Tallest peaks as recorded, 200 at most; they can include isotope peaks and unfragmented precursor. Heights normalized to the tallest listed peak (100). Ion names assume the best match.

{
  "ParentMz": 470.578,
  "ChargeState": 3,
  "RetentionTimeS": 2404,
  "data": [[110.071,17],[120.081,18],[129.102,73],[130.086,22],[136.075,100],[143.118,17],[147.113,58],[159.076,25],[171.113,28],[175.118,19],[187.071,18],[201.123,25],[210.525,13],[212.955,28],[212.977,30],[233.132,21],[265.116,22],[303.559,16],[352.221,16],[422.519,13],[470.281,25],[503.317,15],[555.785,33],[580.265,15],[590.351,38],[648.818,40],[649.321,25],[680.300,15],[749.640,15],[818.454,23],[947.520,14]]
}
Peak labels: y1 at 147.11, y4 at 503.32, y5 at 590.35, y6^2+ at 352.22, y7 at 818.45, y9^2+ at 555.79, y11^2+ at 648.82, b2 at 171.11, y1-18 at 129.10, y1-17 at 130.09, a2 at 143.12, internal-GE-28 at 159.08, internal-GE at 187.07, internal-IS at 201.12, imm. Y at 136.08, y11^2+ 13C at 649.32
Top candidate: LGEYEDISKVEK (near certain)
Mods: none
Chemical formula: C62H100N14O23
Matched intensity: 67%
Bonds covered: 8 of 11
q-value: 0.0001
Protein: Tubulin-folding cofactor B (TBCB, Q5E951)
Residues: 95-106
Taxon: Bos taurus
Stretches of unproven order: Y4-E5, K9-E11

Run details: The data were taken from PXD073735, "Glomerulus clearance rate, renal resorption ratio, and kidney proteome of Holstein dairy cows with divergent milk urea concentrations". The sample material stems from Bos taurus. Recorded for this sample: strain: German Holstein; material: kidney cortex and medulla; medium: total mixed ration, 15% crude protein. The enzyme used for digestion was trypsin. Mass spectrometer: Q Exactive HF.